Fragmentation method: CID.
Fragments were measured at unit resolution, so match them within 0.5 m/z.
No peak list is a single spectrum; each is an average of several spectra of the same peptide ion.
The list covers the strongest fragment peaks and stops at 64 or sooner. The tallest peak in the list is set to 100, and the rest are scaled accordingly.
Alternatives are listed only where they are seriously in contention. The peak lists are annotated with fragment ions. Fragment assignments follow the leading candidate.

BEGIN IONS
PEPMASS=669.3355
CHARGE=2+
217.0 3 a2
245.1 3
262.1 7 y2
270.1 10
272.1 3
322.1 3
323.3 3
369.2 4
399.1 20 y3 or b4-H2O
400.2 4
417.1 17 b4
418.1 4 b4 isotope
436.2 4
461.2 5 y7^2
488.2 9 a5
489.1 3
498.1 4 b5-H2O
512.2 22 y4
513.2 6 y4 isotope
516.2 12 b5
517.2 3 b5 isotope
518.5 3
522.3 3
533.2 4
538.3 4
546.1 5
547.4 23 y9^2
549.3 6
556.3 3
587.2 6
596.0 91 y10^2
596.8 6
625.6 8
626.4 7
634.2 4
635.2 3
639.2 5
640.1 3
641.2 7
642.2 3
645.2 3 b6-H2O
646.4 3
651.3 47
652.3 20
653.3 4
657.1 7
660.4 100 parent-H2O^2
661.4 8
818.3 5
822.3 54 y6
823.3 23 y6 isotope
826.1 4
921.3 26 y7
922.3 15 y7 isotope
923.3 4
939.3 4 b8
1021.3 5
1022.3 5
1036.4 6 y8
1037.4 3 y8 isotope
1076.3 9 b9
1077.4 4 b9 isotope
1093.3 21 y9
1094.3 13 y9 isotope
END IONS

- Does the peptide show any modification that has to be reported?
  No, none.

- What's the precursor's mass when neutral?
  1336.656 Da, the result of (m/z minus 1.00728) times 2.

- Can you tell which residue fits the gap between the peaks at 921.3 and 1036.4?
  Observed difference: 115.1. Matching residue: aspartate (D). Residue mass: 115.0.

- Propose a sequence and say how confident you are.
  FPGDVFYLHSR
ID confidence: 99%

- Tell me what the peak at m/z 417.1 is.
  The m/z 417.1 peak is b4, meaning the first 4 residues (FPGD), charge 1+.

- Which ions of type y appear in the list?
  y2, y4, y6, y7, y8, y9 and y10.

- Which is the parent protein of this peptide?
  ATP synthase subunit alpha (atpA, P0ABB0), residues 286 to 296.